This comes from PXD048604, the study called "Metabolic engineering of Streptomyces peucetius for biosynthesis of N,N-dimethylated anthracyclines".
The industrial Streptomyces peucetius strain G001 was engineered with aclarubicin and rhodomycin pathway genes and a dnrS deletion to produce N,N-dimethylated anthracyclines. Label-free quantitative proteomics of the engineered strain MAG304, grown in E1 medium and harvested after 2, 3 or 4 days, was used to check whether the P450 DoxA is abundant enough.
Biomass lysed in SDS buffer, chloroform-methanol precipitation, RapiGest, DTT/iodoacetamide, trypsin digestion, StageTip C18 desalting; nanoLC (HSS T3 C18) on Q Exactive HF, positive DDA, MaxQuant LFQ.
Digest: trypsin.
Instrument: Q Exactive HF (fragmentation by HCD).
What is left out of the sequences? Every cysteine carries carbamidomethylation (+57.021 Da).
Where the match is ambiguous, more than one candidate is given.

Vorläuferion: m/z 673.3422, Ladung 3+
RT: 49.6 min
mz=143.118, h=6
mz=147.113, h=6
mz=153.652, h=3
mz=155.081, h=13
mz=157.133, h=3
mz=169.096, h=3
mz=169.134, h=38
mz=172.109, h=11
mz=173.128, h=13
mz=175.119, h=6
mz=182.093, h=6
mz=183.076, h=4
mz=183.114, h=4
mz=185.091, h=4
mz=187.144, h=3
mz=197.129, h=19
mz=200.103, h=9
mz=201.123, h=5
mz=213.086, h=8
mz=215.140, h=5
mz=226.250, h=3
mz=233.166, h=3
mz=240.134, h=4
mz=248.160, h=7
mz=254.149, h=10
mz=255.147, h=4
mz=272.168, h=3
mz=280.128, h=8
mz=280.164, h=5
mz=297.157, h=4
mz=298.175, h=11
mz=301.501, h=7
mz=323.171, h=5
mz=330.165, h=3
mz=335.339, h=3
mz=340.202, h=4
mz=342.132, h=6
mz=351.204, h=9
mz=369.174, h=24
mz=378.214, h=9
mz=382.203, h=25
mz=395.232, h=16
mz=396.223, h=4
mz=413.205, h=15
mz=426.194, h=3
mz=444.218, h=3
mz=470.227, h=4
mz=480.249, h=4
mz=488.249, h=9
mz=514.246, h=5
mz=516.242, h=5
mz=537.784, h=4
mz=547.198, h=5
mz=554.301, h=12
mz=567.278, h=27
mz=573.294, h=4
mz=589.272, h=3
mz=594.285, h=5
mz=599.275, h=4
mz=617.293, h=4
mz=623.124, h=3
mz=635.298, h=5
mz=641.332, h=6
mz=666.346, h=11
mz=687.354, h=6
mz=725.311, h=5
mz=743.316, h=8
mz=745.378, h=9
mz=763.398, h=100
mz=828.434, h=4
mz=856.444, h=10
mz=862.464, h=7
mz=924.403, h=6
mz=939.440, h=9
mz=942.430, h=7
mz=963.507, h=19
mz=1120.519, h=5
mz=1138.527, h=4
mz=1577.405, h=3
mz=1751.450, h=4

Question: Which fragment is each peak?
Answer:
  763.398 y7
  169.134 internal-PV-28
  567.278 y5
  382.203 y7^2+
  369.174 internal-PVGD
  197.129 internal-PV
  963.507 y9
  395.232 y3
  413.205 internal-PVTD
  173.128 internal-VT-28
  298.175 internal-PVT
  666.346 y6
  172.109 a2
  254.149 internal-PVG
  378.214 b4-18
  200.103 b2
  745.378 y7-18
  280.128 b3-17
  942.430 b10
  248.160 y2
  862.464 y8
  147.113 y1
  182.093 b2-18
  924.403 b10-18
  516.242 internal-PVGDF
  201.123 internal-VT
  280.164 internal-PVT-18
  215.140 internal-IT
  594.285 b6-18
  396.223 b4
  1138.527 b12-18
  617.293 internal-PVGDFT
  480.249 b5-17
  297.157 b3
  183.076 b2-17
  183.114 internal-VT-18
  169.096 internal-AP
  187.144 internal-IT-28

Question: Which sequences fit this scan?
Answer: QAPVTDTGDGITVPVGDFTK, probability 99%

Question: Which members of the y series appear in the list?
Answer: y1, y2, y3, y5, y6, y7, y8 and y9.